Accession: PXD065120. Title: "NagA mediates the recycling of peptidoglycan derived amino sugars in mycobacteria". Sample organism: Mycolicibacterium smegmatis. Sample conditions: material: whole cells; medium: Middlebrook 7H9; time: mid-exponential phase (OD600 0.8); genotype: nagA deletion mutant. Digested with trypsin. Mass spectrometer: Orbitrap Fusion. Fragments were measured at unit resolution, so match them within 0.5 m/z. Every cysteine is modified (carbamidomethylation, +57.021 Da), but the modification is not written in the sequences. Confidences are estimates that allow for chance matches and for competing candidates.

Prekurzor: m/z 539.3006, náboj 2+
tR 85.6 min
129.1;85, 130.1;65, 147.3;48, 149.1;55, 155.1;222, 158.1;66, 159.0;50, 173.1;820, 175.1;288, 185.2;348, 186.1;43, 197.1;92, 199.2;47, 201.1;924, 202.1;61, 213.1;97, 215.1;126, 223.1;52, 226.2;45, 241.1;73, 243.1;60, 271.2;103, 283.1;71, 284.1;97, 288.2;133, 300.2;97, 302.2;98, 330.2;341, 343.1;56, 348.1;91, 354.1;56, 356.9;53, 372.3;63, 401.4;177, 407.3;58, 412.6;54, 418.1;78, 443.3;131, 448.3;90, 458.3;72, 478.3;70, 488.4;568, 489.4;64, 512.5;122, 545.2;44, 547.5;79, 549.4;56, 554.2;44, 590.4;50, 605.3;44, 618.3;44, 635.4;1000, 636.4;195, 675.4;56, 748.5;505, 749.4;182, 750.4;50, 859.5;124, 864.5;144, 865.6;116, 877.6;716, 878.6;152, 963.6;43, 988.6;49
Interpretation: AEELFSLLR
Confidence: high
Other contenders: none
Mods: none | Chemical formula: C49H80N12O15 | Calculated monoisotopic mass: 1076.5866 Da | Error: +0.0 ppm | Protein: ATP synthase gamma chain (atpG, A0R201) | Organism: Mycolicibacterium smegmatis | Residues the ladder does not order: A1-E2
Fragment matches:
| m/z | ion |
|---|---|
| 158.1 | y1-NH3 |
| 173.1 | a2 |
| 175.1 | y1 |
| 201.1 | b2 |
| 271.2 | y2-NH3 |
| 288.2 | y2 |
| 302.2 | a3 |
| 330.2 | b3 |
| 401.4 | y3 |
| 443.3 | b4 |
| 488.4 | y4 |
| 489.4 | y4 iso1 |
| 590.4 | b5 |
| 618.3 | y5-NH3 |
| 635.4 | y5 |
| 636.4 | y5 iso1 |
| 748.5 | y6 |
| 749.4 | y6 iso1 |
| 859.5 | y7-H2O |
| 877.6 | y7 |
| 878.6 | y7 iso1 |
| 988.6 | y8-H2O |